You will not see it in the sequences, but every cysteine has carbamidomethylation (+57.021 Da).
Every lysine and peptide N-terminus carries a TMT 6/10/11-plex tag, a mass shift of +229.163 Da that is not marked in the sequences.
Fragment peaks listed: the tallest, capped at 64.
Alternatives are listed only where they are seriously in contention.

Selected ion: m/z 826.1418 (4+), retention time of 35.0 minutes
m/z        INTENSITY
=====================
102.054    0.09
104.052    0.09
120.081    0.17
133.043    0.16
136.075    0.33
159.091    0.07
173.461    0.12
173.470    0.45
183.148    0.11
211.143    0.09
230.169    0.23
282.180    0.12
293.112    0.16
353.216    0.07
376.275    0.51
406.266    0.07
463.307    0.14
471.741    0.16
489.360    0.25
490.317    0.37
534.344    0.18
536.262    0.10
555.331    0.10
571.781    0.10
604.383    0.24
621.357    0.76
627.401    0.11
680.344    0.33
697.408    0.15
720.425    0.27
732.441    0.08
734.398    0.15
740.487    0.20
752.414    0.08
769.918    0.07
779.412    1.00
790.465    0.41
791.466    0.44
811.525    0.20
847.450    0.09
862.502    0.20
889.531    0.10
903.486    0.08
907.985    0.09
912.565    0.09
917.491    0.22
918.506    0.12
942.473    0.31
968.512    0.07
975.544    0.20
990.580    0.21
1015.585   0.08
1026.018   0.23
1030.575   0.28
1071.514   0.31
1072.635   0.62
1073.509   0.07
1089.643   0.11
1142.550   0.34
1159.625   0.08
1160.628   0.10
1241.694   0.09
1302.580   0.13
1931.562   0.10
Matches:
#1 YSEAVYEACMESFCCLPLAAVMNK: 0.99
Formula: C138[13C]8H227N31[15N]2O43S5
Monoisotopic mass: 3300.5403 Da
Error: -0.7 ppm
Backbone bonds with an ion: 13 of 23
Protein match: Serine/threonine-protein phosphatase (CTHT_0067500, G0SGT5)
Location: 211-234
Species: Chaetomium thermophilum
Precursor neutral mass: 3300.538 Da
Order not shown by the fragments: Y1-A4, M10-L16, P17-L18
Ions assigned:
mz,ion
102.054,immonium E
104.052,immonium M
120.081,immonium F
133.043,immonium C(cam)
136.075,immonium Y
183.148,internal-LP-CO
211.143,internal-LP
230.169,intact tag
282.180,internal-PLA
293.112,internal-YE
353.216,internal-PLAA
376.275,y1
490.317,y2
621.357,y3
680.344,b4
720.425,y4
779.412,b5
791.466,y5
862.502,y6
942.473,b6
1071.514,b7
1072.635,y8
1142.550,b8
1302.580,b9

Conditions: Taxon: Thermochaetoides thermophila. The sample: strain: CGMCC 3.17990; material: mycelium; medium: CCM medium; time: 3 days growth; temperature: 30, 50 and 55 °C mixed in one TMT set; fraction: 10. Enzyme: trypsin. Measured on Q Exactive Plus (HCD).